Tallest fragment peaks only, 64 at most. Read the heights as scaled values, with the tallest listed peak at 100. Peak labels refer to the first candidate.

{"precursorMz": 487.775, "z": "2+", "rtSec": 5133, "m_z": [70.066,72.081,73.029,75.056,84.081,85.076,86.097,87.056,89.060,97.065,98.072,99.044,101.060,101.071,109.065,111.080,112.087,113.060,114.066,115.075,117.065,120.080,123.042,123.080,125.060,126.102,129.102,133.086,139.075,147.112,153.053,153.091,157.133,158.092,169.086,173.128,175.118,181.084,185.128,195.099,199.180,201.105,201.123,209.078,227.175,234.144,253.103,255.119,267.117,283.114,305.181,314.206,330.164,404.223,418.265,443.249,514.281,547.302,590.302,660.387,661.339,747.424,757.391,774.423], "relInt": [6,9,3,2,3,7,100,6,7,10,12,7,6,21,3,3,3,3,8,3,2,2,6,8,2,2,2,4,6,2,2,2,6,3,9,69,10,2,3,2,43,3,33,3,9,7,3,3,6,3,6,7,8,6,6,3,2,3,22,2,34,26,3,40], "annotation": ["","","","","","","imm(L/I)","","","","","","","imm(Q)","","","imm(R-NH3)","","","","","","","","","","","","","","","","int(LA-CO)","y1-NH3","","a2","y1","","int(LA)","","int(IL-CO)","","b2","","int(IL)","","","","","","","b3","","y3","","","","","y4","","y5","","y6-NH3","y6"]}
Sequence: SILAWTQR (0.99)
Formula: C44H71N13O12
Theoretical neutral mass: 973.5345 Da
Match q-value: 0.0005
Protein: Peptidase M11 gametolysin domain-containing protein (CHLRE_13g605200v5, A0A2K3D1D8)
Position in protein: 410-417
Species: Chlamydomonas reinhardtii
Observed mass: 973.535 Da

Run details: Sample species: Chlamydomonas reinhardtii. Sample conditions: material: soluble secretome of mating gametes; extract: SDS-PAGE gel slice, tryptic digest. Cleaved with trypsin. The spectra were recorded on Orbitrap Fusion.